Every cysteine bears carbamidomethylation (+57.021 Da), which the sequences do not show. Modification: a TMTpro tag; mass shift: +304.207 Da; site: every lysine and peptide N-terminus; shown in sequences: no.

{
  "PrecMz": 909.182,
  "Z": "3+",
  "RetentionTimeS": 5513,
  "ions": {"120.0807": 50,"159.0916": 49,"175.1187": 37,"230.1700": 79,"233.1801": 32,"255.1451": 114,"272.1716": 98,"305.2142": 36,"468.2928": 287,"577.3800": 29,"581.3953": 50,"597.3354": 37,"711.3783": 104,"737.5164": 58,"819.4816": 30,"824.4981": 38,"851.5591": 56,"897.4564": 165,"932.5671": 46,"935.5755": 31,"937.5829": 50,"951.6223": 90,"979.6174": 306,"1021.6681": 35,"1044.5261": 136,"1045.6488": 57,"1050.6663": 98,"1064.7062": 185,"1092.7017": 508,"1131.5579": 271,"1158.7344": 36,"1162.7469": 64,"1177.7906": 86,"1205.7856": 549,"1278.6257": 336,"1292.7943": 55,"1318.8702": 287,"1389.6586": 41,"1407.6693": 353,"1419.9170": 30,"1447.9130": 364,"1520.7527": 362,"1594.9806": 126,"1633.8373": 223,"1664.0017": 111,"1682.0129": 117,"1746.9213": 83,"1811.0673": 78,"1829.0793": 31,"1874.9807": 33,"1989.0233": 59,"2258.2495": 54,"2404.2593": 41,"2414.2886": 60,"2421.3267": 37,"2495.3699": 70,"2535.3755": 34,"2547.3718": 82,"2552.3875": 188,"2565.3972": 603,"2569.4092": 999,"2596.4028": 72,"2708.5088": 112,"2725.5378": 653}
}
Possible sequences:
  KNQLLLEFSFWNEPVPR (confidence 0.99)
PTMs: only the fixed ones
Theoretical neutral mass: 2724.5249 Da
Backbone bonds with an ion: 15 of 16
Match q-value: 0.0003
Measured neutral mass: 2724.524 Da
Fragment ions:
2725.5378: precursor
1205.7856: b5
1092.7017: b4
1447.9130: b7
1520.7527: y12
1407.6693: y11
1278.6257: y10
979.6174: b3
468.2928: y4
1318.8702: b6
1131.5579: y9
1633.8373: y13
1064.7062: a4
897.4564: y7
1044.5261: y8
1594.9806: b8
1682.0129: b9
255.1451: y2-NH3
1664.0017: b9-H2O
711.3783: y6
272.1716: y2
951.6223: a3
1177.7906: a5
1746.9213: y14
1811.0673: b10-H2O
1989.0233: y16
737.5164: b1
851.5591: b2
2258.2495: b13
120.0807: Imm-F
159.0916: Imm-W
1389.6586: y11-H2O
175.1187: y1
597.3354: y5
305.2142: intact tag
1874.9807: y15
1829.0793: b10
1419.9170: a7

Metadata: The sample was obtained from Rattus norvegicus. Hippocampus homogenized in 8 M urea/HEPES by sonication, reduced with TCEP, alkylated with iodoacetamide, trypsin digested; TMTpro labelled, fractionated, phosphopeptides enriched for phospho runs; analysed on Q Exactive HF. Proteins were digested with trypsin. These spectra were measured on Q Exactive HF.